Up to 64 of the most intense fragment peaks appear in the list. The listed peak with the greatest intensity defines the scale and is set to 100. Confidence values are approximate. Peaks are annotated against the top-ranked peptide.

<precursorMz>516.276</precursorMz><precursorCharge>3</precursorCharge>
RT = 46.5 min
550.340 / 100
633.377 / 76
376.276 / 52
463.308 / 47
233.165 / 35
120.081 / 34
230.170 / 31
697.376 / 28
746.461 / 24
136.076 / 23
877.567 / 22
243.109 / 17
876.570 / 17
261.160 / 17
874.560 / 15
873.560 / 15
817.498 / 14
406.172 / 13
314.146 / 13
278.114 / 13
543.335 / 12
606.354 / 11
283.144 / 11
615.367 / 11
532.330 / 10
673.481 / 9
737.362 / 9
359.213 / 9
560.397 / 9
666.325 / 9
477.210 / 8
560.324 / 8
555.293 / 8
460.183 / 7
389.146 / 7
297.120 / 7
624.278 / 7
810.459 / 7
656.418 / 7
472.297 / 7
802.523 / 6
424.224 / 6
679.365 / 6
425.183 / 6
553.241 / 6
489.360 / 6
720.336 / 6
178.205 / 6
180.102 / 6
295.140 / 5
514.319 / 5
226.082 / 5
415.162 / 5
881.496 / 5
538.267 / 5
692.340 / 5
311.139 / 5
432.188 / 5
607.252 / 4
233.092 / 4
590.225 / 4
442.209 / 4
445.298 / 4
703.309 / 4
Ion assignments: y1 +K(tmt) 376.28; y2 +S 463.31; y3 +S 550.34; y4 +M(ox) 697.38; y5 +I 810.46; y6 +A 881.50; b2 +IF 261.16; b3 +Y 424.22; b4 +N 538.27; b5 +Q 666.33; b6 +A 737.36; y2-H2O 445.30; y3-H2O 532.33; y4-CH4SO 633.38; y4-H2O 679.37; y5-CH4SO 746.46; y6-CH4SO 817.50; b6-NH3 720.34; a2 233.17; int. NQ 243.11; int. YN 278.11; int. FY-CO 283.14; int. FY 311.14; int. NQA 314.15; int. YNQ 406.17; int. FYN 425.18; int. YNQA 477.21; int. FYNQ 553.24; F immonium 120.08; Y immonium 136.08; whole tag 230.17
Proposed sequence: IFYNQAIM(ox)SSK(tmt) (0.99)
Molecular formula: C67[13C]4H112N15[15N]O20S
Calculated monoisotopic mass: 1545.8064 Da
Bonds covered: 9 of 10
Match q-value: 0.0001
Protein match: Methylcrotonoyl-CoA carboxylase beta chain, mitochondrial (Mccc2, Q3ULD5)
Organism: Mus musculus

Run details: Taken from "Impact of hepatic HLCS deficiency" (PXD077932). The analysed material came from Mus musculus. Sample conditions: run type: fraction series; material: liver; genotype: Hlcs floxed; time: 24 h fasted; tmt mix: eGFP-injected control and iCre-injected Hlcs liver knockout; fraction: 6. Protein cleavage by trypsin. Instrument: Orbitrap Fusion Lumos; fragmentation: HCD.